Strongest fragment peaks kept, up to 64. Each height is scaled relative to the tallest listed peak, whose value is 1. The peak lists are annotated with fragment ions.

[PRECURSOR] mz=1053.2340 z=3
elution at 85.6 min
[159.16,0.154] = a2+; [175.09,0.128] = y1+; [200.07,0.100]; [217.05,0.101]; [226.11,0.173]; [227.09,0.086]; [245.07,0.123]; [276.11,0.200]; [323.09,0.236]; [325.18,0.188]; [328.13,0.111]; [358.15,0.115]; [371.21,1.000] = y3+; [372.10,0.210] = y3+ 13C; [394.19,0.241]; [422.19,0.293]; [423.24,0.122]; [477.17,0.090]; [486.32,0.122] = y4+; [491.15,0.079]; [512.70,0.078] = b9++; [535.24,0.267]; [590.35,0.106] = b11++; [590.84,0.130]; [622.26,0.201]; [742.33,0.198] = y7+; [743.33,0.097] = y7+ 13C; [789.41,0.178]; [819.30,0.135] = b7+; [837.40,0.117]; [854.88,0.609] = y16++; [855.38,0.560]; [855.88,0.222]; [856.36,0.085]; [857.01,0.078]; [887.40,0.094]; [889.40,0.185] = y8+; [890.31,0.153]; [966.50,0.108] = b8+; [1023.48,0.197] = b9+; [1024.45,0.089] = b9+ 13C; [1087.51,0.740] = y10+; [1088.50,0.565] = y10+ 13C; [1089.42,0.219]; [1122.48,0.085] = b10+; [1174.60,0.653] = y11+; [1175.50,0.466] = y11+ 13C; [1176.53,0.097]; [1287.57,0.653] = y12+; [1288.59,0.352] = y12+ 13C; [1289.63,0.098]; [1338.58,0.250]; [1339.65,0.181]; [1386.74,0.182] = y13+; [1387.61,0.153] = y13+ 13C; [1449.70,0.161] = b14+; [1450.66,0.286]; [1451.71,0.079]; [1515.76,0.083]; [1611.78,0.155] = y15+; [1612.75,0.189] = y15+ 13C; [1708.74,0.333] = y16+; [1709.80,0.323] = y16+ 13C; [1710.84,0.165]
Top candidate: SVFKPFIFGVGAAQPPQVLSPTFGAQDPVR
Estimated confidence: confident, 99%
PTMs: none | Elemental formula: C149H225N37O39 | Calculated monoisotopic mass: 3156.6760 Da | Precursor mass error: +1.3 ppm | Observed mass: 3156.680 Da | Order not shown by the fragments: S1-I7, A12-Q14, P16-Q17, P21-T22, G24-Q26, P28-V29

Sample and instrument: Protein cleavage by trypsin. MS2 fragmentation method: HCD. The fragment scans are low resolution (about ±0.5 m/z).